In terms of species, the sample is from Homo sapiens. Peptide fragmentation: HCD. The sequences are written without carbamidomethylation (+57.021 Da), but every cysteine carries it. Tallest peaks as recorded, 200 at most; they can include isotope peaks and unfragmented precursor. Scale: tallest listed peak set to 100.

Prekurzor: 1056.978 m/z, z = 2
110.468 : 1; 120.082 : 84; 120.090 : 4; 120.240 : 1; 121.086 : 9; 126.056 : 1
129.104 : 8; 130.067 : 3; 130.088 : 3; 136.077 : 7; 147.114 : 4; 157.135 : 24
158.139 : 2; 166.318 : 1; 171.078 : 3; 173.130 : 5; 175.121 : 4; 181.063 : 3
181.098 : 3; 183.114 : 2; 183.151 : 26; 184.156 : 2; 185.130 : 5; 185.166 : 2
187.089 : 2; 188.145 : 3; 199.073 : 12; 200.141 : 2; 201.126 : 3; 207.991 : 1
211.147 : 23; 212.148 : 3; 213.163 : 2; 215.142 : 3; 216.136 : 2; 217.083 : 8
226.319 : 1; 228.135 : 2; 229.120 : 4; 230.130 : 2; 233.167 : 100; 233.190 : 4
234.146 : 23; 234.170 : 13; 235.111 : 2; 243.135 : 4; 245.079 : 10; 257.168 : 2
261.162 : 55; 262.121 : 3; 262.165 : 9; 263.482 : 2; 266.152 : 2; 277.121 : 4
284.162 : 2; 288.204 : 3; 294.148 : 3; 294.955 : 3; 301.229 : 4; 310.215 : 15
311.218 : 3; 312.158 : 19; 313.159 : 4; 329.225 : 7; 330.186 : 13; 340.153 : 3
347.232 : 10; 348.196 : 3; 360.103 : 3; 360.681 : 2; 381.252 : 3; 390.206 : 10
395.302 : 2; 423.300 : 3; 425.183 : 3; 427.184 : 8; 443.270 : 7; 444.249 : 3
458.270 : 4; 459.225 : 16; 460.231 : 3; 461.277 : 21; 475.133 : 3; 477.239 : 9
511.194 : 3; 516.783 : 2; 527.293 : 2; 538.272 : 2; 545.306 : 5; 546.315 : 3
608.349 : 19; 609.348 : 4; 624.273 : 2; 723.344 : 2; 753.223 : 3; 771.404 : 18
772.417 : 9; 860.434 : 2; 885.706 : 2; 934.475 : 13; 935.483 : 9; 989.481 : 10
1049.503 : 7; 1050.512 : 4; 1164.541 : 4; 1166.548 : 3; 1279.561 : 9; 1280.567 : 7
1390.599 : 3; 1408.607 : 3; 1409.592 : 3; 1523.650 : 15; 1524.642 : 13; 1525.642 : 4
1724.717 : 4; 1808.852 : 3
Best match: FLESIDEDDDYYFNLSK (secure, 99%)
Mods: none
Matched intensity: 64%
Protein's organism: Homo sapiens
Neutral mass: 2111.941 Da
Annotated peaks: [(120.08, "immonium F"), (121.09, "immonium F+i"), (129.10, "y1-H2O"), (130.09, "y1-NH3"), (136.08, "immonium Y"), (147.11, "y1"), (173.13, "int SI-CO"), (183.11, "int SI-H2O"), (199.07, "int ES-H2O"), (200.14, "int NL-CO"), (201.13, "int SI"), (215.14, "int LE-CO"), (216.14, "y2-H2O"), (217.08, "int ES"), (228.14, "int NL"), (229.12, "int ID"), (233.17, "a2"), (234.15, "y2"), (234.17, "a2+i"), (243.14, "int LE"), (245.08, "int DE"), (261.16, "b2"), (262.12, "int FN"), (262.17, "b2+i"), (329.23, "y3-H2O"), (347.23, "y3"), (390.21, "b3"), (425.18, "int YFN"), (443.27, "y4-H2O"), (444.25, "y4-NH3"), (459.23, "b4-H2O"), (460.23, "b4-H2O+i"), (461.28, "y4"), (475.13, "int DEDD"), (477.24, "b4"), (538.27, "int YFNL"), (608.35, "y5"), (609.35, "y5+i"), (771.40, "y6"), (934.48, "y7"), (935.48, "y7+i"), (1049.50, "y8"), (1050.51, "y8+i"), (1164.54, "y9"), (1279.56, "y10"), (1280.57, "y10+i"), (1390.60, "y11-H2O"), (1408.61, "y11")]